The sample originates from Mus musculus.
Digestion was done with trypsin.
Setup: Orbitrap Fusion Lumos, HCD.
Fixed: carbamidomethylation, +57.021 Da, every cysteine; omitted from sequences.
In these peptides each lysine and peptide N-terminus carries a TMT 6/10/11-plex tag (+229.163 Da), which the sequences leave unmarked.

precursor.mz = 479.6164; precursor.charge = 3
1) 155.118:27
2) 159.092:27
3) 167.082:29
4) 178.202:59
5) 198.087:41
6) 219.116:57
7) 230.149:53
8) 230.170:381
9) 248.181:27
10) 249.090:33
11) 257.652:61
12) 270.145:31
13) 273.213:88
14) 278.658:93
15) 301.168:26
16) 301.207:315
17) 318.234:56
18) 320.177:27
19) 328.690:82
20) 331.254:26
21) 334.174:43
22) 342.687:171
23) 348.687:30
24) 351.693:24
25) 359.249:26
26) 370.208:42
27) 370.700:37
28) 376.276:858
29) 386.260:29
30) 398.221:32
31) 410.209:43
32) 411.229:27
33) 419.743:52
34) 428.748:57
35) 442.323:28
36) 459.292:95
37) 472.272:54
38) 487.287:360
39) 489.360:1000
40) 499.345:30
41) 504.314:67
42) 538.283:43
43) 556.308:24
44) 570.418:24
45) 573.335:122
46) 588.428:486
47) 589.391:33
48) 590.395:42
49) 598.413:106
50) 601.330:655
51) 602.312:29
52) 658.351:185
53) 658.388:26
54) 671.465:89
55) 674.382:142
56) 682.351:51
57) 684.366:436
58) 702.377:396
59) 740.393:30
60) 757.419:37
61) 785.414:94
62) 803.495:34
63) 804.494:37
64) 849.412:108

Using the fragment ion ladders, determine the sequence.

Precursor m/z 479.6164, charge 3+, neutral mass 1435.827 Da.

Here is the y series, read from the C-terminus and starting from water plus a proton (19.018):
y1 376.276: +357.258 = K(+229.16)
y2 489.360: +113.084 = L/I
y3 588.428: +99.068 = V
From the last y ion up to MH+: 848.41 = a stretch that the mass alone does not identify

Stepping through the b ions from the N-terminus, beginning from a proton (1.007):
b1 301.207: +300.200 = A with the terminal +229.16
b2 487.287: +186.080 = W
b3 601.330: +114.043 = N
b4 702.377: +101.047 = T
b5 849.412: +147.035 = M(+15.99)
From the last b ion to the whole peptide (MH+ - H2O): 569.41 = a stretch that the mass alone does not identify

matched_peptide = AWNTM(ox)VLK; calculated_mass = 1435.826 Da. The mass differences alone cannot distinguish L from I.

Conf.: 99%
Ion assignments:
159.092  Imm-W
230.170  whole tag
249.090  internal TM(ox)
273.213  a1
301.207  b1
359.249  y1-NH3
376.276  y1
459.292  a2
487.287  b2
489.360  y2
570.418  y3-H2O
573.335  a3
588.428  y3
601.330  b3
671.465  y4-CH4SO
674.382  a4
684.366  b4-H2O
702.377  b4
785.414  b5-CH4SO
849.412  b5